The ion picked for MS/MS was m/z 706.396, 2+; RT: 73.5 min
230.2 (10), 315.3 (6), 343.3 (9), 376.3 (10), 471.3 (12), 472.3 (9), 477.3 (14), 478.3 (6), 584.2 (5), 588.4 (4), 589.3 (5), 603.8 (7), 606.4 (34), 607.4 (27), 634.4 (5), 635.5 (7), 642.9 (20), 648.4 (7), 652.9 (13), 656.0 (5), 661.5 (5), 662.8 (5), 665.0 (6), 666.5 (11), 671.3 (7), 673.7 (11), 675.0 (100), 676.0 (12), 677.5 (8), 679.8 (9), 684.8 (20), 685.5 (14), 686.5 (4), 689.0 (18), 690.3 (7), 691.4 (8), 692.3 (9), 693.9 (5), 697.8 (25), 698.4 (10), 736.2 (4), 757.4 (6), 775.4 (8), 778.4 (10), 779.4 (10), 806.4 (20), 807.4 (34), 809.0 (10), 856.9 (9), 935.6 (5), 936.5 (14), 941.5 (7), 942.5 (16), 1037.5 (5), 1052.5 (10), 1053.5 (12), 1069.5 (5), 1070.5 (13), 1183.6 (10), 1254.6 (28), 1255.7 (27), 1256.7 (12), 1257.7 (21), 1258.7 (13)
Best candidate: (tmt)-LQYGDETK(tmt)
Match confidence: secure, 99%
Modifications: a TMT 6/10/11-plex tag on the N-terminus and a TMT 6/10/11-plex tag on K8 | Formula: C57[13C]8H104N12[15N]2O20 | Calculated mass: 1410.7760 Da | Intensity explained: 21% | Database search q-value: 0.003 | Stretches of unproven order: none
Fragment matches:
m/z 315.3: a1
m/z 343.3: b1
m/z 376.3: y1
m/z 471.3: b2
m/z 477.3: y2
m/z 478.3: y2 isotope
m/z 588.4: y3-18
m/z 589.3: y3-17
m/z 606.4: y3 or a3
m/z 634.4: b3
m/z 691.4: b4
m/z 778.4: y5
m/z 806.4: b5
m/z 935.6: b6
m/z 941.5: y6
m/z 1052.5: y7-17
m/z 1069.5: y7

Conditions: Organism: Mus musculus. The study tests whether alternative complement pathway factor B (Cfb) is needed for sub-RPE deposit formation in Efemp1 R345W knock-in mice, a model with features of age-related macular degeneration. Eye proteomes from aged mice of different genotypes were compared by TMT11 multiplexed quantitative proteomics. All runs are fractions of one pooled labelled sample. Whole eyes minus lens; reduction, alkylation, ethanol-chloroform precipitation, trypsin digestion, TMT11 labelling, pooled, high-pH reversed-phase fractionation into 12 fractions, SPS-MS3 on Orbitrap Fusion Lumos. Peptides were produced with trypsin as the protease. The measurements used Orbitrap Fusion Lumos as the mass spectrometer and CID for fragmentation. The fragment scans are low resolution (about ±0.5 m/z).